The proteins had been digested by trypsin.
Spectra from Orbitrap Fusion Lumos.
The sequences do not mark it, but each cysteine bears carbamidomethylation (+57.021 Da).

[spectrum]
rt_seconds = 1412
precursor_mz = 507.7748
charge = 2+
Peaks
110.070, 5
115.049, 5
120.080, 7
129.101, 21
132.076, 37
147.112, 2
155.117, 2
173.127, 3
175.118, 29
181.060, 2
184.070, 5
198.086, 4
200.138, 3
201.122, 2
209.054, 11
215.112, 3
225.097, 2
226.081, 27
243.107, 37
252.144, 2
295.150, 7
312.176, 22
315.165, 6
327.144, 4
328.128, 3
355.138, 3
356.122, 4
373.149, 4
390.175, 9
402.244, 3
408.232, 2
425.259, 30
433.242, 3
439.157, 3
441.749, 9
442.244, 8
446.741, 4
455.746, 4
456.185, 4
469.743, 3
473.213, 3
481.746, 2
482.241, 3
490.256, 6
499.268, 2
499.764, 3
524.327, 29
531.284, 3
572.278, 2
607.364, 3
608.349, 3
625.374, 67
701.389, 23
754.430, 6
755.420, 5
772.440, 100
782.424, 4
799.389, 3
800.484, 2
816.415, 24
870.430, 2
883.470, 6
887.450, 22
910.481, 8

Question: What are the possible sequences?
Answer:
* NQFTVIHR	99%

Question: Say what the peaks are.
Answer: 175.12 -> y1, 312.18 -> y2, 425.26 -> y3, 524.33 -> y4, 625.37 -> y5, 772.44 -> y6, 243.11 -> b2, 390.18 -> b3, 295.15 -> y2-NH3, 408.23 -> y3-NH3, 607.36 -> y5-H2O, 608.35 -> y5-NH3, 754.43 -> y6-H2O, 755.42 -> y6-NH3, 883.47 -> y7-NH3, 441.75 -> y7-H2O²⁺, 442.24 -> y7-NH3²⁺, 225.10 -> b2-H2O, 226.08 -> b2-NH3, 373.15 -> b3-NH3, 473.21 -> b4-H2O, 572.28 -> b5-H2O, 215.11 -> a2, 173.13 -> int(TV-CO), 201.12 -> int(TV), 110.07 -> immonium H, 120.08 -> immonium F

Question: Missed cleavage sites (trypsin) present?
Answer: Zero missed sites.

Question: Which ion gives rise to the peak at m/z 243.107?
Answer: The annotation at m/z 243.107 is b2, which stands for the first 2 residues (NQ), charge 1+.

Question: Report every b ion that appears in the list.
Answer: b2 and b3.